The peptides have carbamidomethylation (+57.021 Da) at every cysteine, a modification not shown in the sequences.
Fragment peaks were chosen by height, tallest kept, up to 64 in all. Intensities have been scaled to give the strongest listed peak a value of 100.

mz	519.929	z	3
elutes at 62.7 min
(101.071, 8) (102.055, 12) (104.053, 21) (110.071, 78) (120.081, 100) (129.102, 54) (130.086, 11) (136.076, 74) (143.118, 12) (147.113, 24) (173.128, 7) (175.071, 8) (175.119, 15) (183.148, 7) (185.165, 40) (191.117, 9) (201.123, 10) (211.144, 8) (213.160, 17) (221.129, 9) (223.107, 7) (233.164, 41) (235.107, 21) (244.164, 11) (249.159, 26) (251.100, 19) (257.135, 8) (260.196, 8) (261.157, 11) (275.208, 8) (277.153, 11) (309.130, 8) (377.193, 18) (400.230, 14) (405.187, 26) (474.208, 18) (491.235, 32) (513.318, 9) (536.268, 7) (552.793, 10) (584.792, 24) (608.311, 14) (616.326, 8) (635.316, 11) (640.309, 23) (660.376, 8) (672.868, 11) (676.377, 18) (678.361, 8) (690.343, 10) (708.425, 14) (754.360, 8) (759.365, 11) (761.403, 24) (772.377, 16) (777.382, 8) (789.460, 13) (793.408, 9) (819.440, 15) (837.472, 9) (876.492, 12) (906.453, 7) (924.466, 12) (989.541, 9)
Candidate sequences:
- FIEPADLHAEM(ox)LR (confidence 99%)
Modified residues: oxidation on M11; Elemental formula: C69H108N18O21S; Calculated monoisotopic mass: 1556.7657 Da; Source protein: NADH-quinone oxidoreductase subunit C/D (nuoC, A0A3E4KUK1); Taxon: Bacteroides intestinalis; Precursor neutral mass: 1556.765 Da
Labelled peaks:
(101.071, 8)(none) (102.055, 12)(immonium E) (104.053, 21)(immonium M) (110.071, 78)(immonium H) (120.081, 100)(immonium F) (129.102, 54)(none) (130.086, 11)(none) (136.076, 74)(none) (143.118, 12)(none) (147.113, 24)(none) (173.128, 7)(none) (175.071, 8)(none) (175.119, 15)(y1) (183.148, 7)(none) (185.165, 40)(none) (191.117, 9)(none) (201.123, 10)(none) (211.144, 8)(none) (213.160, 17)(none) (221.129, 9)(none) (223.107, 7)(none) (233.164, 41)(a2) (235.107, 21)(none) (244.164, 11)(none) (249.159, 26)(none) (251.100, 19)(none) (257.135, 8)(none) (260.196, 8)(none) (261.157, 11)(b2) (275.208, 8)(none) (277.153, 11)(none) (309.130, 8)(none) (377.193, 18)(none) (400.230, 14)(none) (405.187, 26)(none) (474.208, 18)(none) (491.235, 32)(none) (513.318, 9)(none) (536.268, 7)(y9(2+)) (552.793, 10)(y10-64(2+)) (584.792, 24)(y10(2+)) (608.311, 14)(none) (616.326, 8)(none) (635.316, 11)(y5) (640.309, 23)(y11-18(2+)) (660.376, 8)(none) (672.868, 11)(none) (676.377, 18)(none) (678.361, 8)(none) (690.343, 10)(none) (708.425, 14)(none) (754.360, 8)(y6-18) (759.365, 11)(none) (761.403, 24)(none) (772.377, 16)(y6) (777.382, 8)(none) (789.460, 13)(none) (793.408, 9)(none) (819.440, 15)(none) (837.472, 9)(none) (876.492, 12)(none) (906.453, 7)(none) (924.466, 12)(none) (989.541, 9)(none)

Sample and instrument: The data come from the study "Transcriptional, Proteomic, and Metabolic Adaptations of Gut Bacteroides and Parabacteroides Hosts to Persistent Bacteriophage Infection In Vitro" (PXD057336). Peptides were generated by digestion with trypsin. Mass spectrometer: Orbitrap Exploris 480. Fragmentation method: HCD.